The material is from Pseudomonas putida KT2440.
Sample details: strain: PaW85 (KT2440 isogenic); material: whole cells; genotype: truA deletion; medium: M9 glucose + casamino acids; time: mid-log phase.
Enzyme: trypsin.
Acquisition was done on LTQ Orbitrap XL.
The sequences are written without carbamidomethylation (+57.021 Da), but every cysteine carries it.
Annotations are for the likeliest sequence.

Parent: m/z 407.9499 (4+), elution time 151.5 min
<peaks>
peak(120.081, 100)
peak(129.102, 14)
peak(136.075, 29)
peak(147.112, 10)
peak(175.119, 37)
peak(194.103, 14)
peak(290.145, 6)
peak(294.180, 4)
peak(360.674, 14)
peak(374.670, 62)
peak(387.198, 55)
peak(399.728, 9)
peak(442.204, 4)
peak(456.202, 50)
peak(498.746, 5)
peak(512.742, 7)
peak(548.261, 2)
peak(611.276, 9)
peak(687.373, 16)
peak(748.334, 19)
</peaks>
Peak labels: immonium F = 120.081; b(5)++ = 374.670; y(3) = 387.198; b(6)++ = 456.202; y(1) = 175.119; immonium Y = 136.075; b(5) = 748.334; y(3)++ = 194.103; b(4) = 611.276; b(7)++ = 512.742; y(2) = 290.145; b(8)++ = 548.261
Possible peptides:
- RCFFHYIAFPDR (99%)
PTMs: only the fixed ones
Molecular formula: C77H105N21O17S
Calculated mass: 1627.7718 Da
Explained intensity: 83%
Source protein: ATPase, AAA family (PP_4573, Q88E93)
Position in protein: 171-182
Neutral mass: 1627.770 Da